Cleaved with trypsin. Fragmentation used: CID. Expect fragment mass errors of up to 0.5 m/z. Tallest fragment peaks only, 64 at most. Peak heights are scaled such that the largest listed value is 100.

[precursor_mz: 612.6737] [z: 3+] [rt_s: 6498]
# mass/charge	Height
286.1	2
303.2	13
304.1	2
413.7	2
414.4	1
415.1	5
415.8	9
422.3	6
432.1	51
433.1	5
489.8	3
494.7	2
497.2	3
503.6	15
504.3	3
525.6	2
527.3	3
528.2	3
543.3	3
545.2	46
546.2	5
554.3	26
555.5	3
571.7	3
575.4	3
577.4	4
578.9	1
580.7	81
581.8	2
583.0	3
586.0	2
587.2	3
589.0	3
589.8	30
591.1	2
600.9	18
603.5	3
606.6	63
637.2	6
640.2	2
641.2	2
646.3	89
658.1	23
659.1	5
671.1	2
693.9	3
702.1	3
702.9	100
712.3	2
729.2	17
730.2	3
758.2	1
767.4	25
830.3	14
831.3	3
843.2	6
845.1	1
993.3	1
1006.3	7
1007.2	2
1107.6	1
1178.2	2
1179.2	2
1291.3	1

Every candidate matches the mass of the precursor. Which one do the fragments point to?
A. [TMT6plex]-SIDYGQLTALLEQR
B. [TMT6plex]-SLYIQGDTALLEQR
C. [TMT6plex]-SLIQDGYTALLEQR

Answer: C
Count the b and y ions that match: 12 for A, 11 for B and 18 for C.

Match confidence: 99%
Marked peaks: 702.9 (b11²⁺) | 646.3 (b10²⁺) | 580.7 (b9-H2O²⁺) | 606.6 (parent-H2O³⁺) | 432.1 (y3) | 545.2 (y4) | 589.8 (b9²⁺) | 554.3 (b8²⁺) | 767.4 (b12²⁺) | 658.1 (y5) | 729.2 (y6) | 503.6 (b7²⁺) | 830.3 (y7) | 303.2 (y2) | 415.8 (y7²⁺) | 1006.3 (b7) | 843.2 (b6) | 637.2 (b10-H2O²⁺) | 415.1 (y3-NH3) | 546.2 (y4 13C) | 659.1 (y5 13C) | 433.1 (y3 13C) | 528.2 (y4-NH3) | 693.9 (b11-H2O²⁺) | 543.3 (b3) | 730.2 (y6 13C) | 583.0 (y10²⁺) | 497.2 (y8²⁺) | 1007.2 (b7 13C) | 671.1 (b4) | 993.3 (y8)